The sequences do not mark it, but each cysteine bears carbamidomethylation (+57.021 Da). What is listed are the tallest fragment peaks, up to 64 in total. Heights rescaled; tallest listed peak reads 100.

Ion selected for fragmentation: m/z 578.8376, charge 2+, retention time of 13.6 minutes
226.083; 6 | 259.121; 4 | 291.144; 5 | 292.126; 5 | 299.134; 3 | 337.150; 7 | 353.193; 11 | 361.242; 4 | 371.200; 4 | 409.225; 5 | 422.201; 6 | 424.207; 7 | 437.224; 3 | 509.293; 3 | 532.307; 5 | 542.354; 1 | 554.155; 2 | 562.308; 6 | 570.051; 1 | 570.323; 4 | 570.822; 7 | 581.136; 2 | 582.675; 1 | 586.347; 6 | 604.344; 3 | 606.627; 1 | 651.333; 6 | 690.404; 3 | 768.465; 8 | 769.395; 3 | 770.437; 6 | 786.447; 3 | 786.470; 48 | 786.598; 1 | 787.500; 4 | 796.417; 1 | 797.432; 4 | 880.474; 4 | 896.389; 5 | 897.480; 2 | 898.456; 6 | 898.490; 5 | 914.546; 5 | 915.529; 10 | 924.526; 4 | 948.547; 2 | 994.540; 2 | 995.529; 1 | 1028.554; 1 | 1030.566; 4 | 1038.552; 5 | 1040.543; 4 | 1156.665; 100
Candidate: KNQPLSQTIK
Confidence: 98%
Modified residues: none; Monoisotopic mass: 1155.6612 Da; Mass error: -0.5 ppm; Explained intensity: 54%; Cleavages seen: 5 of 9; Protein's organism: Flavobacterium johnsoniae; Precursor neutral mass: 1155.661 Da; Order not fixed by the main ion series: P4-Q7, I9-K10
Fragment annotation:
226.083; 6 n/a | 259.121; 4 n/a | 291.144; 5 n/a | 292.126; 5 n/a | 299.134; 3 n/a | 337.150; 7 n/a | 353.193; 11 b3-H2O | 361.242; 4 y3 | 371.200; 4 b3 | 409.225; 5 n/a | 422.201; 6 n/a | 424.207; 7 n/a | 437.224; 3 n/a | 509.293; 3 n/a | 532.307; 5 n/a | 542.354; 1 n/a | 554.155; 2 n/a | 562.308; 6 n/a | 570.051; 1 n/a | 570.323; 4 precursor-NH3^2 | 570.822; 7 n/a | 581.136; 2 n/a | 582.675; 1 n/a | 586.347; 6 n/a | 604.344; 3 n/a | 606.627; 1 n/a | 651.333; 6 b6-NH3 | 690.404; 3 n/a | 768.465; 8 y7-H2O | 769.395; 3 n/a | 770.437; 6 n/a | 786.447; 3 n/a | 786.470; 48 y7 | 786.598; 1 n/a | 787.500; 4 n/a | 796.417; 1 b7 | 797.432; 4 n/a | 880.474; 4 n/a | 896.389; 5 n/a | 897.480; 2 b8 | 898.456; 6 n/a | 898.490; 5 n/a | 914.546; 5 y8 | 915.529; 10 n/a | 924.526; 4 n/a | 948.547; 2 n/a | 994.540; 2 n/a | 995.529; 1 n/a | 1028.554; 1 y9 | 1030.566; 4 n/a | 1038.552; 5 n/a | 1040.543; 4 n/a | 1156.665; 100 precursor

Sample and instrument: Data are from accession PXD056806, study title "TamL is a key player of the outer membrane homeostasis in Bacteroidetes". The origin of the sample is Flavobacterium johnsoniae. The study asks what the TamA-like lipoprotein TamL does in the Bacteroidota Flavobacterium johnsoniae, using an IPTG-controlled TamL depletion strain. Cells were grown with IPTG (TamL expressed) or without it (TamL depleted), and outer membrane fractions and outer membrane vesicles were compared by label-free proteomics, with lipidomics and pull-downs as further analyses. Experimental condition: medium: CYE medium. Protein digestion was performed with trypsin. Spectra were acquired on timsTOF Pro.